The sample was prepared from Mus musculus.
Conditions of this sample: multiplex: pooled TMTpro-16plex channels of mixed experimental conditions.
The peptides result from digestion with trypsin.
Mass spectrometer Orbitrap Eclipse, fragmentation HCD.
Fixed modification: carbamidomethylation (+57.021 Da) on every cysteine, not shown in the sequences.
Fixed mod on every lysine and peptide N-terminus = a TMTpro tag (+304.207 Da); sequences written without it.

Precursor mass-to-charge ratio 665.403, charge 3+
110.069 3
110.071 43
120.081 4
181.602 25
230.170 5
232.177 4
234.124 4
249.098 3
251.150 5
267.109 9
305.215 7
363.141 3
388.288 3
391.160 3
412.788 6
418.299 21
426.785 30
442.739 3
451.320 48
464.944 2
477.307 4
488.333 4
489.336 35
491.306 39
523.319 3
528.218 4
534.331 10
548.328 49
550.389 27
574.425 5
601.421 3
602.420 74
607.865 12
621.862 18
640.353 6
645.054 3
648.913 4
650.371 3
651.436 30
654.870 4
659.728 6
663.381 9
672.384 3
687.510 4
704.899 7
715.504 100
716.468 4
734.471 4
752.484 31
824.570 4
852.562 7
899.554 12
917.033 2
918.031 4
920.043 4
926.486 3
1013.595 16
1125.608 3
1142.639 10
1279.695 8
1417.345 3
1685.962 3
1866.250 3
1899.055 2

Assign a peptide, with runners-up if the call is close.
IAILHENFTTVK (99%)

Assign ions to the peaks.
{"110.071": "imm H", "120.081": "imm F", "249.098": "internal HE-H2O", "251.150": "internal LH", "267.109": "internal HE", "305.215": "whole tag", "391.160": "internal ENF", "418.299": "b1", "426.785": "b5^2+", "451.320": "y1", "489.336": "b2", "491.306": "b6^2+", "528.218": "internal HENF", "548.328": "b7^2+", "550.389": "y2", "574.425": "a3", "602.420": "b3", "621.862": "b8^2+", "640.353": "y8^2+", "651.436": "y3", "659.728": "prec-NH3^3+", "663.381": "b9-H2O^2+", "672.384": "b9^2+", "687.510": "a4", "715.504": "b4", "734.471": "y4-H2O", "752.484": "y4", "824.570": "a5", "852.562": "b5", "899.554": "y5", "1013.595": "y6", "1125.608": "y7-NH3", "1142.639": "y7", "1279.695": "y8"}

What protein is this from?
Cytoplasmic dynein 1 light intermediate chain 2 (Dync1li2, Q6PDL0), residues 320 to 331.

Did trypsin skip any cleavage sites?
Missed cleavages: none.

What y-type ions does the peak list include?
y1, y2, y3, y4, y5, y6, y7 and y8.

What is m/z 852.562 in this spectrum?
mz=852.562; ion=b5; description=the first 5 residues (IAILH), charge 1+